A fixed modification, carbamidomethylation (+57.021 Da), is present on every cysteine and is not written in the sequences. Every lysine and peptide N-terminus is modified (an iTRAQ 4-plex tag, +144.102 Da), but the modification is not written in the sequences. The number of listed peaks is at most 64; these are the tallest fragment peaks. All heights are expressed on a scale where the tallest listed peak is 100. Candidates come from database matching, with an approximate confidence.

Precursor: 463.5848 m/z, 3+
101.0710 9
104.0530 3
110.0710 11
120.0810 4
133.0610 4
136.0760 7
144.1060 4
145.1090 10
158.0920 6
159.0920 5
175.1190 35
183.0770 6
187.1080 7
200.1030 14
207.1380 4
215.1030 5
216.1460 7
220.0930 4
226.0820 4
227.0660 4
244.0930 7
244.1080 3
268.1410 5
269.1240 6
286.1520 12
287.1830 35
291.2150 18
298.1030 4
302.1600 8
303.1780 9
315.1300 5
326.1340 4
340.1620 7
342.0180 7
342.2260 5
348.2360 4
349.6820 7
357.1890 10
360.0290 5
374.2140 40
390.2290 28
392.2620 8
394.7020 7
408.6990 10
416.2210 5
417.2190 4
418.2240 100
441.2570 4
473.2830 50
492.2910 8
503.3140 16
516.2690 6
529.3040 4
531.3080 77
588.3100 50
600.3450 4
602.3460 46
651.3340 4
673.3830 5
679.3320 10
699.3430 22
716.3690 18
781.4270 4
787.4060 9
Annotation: 175.1190: y1 +R; 303.1780: y2 +Q; 374.2140: y3 +A; 473.2830: y4 +V; 588.3100: y5 +D; 716.3690: y6 +Q; 787.4060: y7 +A; 216.1460: b1 +A; 287.1830: b2 +A; 418.2240: b3 +M; 531.3080: b4 +L; 602.3460: b5 +A; 673.3830: b6 +A; 158.0920: y1-NH3; 286.1520: y2-NH3; 357.1890: y3-NH3; 699.3430: y6-NH3; 349.6820: y6-H2O++; 390.2290: a3; 503.3140: a4; 187.1080: int DV-CO; 200.1030: int AQ; 215.1030: int DV; 244.0930: int QD; 315.1300: int AQD; 101.0710: Imm-Q; 104.0530: Imm-M; 145.1090: cleaved tag
Interpretation: AAMLAAQDVAQR (99%)
Chemical formula: C55[13C]3H101N18[15N]O18S
Calculated mass: 1387.7364 Da
Mass error: -2.7 ppm
Explained intensity: 75%
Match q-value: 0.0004
Source protein: Small ribosomal subunit protein uS11 (Rps14, P62264)
Observed mass: 1387.733 Da
Peptide ends: one end was not made by the enzyme

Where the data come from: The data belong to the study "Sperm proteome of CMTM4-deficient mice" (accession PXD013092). The sample is from Mus musculus. Sample details: material: sperm; itraq mix: Cmtm4 knockout and wild type. Protease for the digest: trypsin. Instrument of acquisition: Q Exactive.